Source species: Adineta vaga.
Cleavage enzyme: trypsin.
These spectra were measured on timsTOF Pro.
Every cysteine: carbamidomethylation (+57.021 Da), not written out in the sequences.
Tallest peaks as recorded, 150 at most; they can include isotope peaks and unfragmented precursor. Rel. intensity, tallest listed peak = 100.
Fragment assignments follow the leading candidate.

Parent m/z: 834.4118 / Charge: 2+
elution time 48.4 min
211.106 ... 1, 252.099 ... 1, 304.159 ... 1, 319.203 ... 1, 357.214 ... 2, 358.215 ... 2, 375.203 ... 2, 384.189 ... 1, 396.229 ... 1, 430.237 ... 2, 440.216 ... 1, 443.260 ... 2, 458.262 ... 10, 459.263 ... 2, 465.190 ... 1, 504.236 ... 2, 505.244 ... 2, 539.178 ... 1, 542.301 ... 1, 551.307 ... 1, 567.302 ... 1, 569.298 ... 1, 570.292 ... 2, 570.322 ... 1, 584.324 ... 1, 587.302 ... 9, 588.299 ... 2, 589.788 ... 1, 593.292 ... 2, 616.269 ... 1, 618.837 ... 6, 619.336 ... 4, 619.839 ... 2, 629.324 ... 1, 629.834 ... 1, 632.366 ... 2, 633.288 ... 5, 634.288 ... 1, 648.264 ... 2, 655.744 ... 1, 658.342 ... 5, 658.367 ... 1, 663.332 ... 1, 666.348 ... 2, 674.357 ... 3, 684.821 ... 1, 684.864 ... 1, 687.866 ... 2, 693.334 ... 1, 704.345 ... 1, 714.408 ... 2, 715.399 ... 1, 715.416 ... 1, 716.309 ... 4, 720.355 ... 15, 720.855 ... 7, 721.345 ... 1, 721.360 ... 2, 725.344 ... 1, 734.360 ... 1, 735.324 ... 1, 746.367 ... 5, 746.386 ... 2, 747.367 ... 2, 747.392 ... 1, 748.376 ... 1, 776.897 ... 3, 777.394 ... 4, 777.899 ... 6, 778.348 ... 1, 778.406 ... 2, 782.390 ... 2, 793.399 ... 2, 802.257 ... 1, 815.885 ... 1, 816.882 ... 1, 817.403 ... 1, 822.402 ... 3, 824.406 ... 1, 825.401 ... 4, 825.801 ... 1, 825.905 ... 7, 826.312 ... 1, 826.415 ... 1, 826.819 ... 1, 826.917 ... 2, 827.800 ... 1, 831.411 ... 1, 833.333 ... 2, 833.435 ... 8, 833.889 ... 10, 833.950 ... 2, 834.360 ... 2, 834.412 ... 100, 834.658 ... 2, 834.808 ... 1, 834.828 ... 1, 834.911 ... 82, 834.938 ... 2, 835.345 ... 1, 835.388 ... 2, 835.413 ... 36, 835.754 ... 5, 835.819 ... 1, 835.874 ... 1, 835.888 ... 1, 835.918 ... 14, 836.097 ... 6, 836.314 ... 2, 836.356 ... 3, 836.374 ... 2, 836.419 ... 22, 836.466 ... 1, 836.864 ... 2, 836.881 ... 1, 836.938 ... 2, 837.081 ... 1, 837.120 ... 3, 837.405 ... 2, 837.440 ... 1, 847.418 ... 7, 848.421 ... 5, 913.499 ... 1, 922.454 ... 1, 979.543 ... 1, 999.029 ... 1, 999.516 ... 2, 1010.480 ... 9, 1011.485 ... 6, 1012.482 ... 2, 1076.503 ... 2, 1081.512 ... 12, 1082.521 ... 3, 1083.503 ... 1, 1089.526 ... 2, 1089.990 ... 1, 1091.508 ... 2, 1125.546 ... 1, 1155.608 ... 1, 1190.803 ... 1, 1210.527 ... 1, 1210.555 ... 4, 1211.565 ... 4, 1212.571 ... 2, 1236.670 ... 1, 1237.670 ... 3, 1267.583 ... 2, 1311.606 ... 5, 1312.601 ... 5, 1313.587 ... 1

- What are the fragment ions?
  m/z 304.159: y2 +ER
m/z 375.203: y3 +A
m/z 504.236: y4 +E
m/z 633.288: y5 +E
m/z 746.367: y6 +L
m/z 847.418: y7 +T
m/z 1010.480: y8 +Y
m/z 1081.512: y9 +A
m/z 1210.555: y10 +E
m/z 1311.606: y11 +T
m/z 720.355: y12(2+) +K
m/z 776.897: y13(2+) +L
m/z 357.214: b3 +DLK
m/z 458.262: b4 +T
m/z 587.302: b5 +E
m/z 658.342: b6 +A
m/z 922.454: b8 +YT
m/z 211.106: b2-18
m/z 569.298: b5-18
m/z 825.401: parent-18(2+)
m/z 825.905: parent-17(2+)
m/z 834.412: parent(2+)
m/z 459.263: b4+i
m/z 634.288: y5+i
m/z 720.855: y12(2+)+i
m/z 721.360: y12(2+)+2i
m/z 747.367: y6+i
m/z 748.376: y6+2i
m/z 777.394: y13(2+)+i
m/z 777.899: y13(2+)+2i
m/z 778.406: y13(2+)+3i
m/z 848.421: y7+i
m/z 1011.485: y8+i
m/z 1012.482: y8+2i
m/z 1082.521: y9+i
m/z 1211.565: y10+i
m/z 1212.571: y10+2i
m/z 1312.601: y11+i

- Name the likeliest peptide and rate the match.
  1. DLKTEAYTLEEAER [0.99]

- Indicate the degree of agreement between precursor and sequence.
  The mass error is +2.4 ppm, as the calculated m/z is 834.4098.

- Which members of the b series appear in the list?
  b3, b4, b5, b6 and b8.

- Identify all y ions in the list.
  y2, y3, y4, y5, y6, y7, y8, y9, y10, y11, y12 and y13.

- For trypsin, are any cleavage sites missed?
  1 altogether: after K3.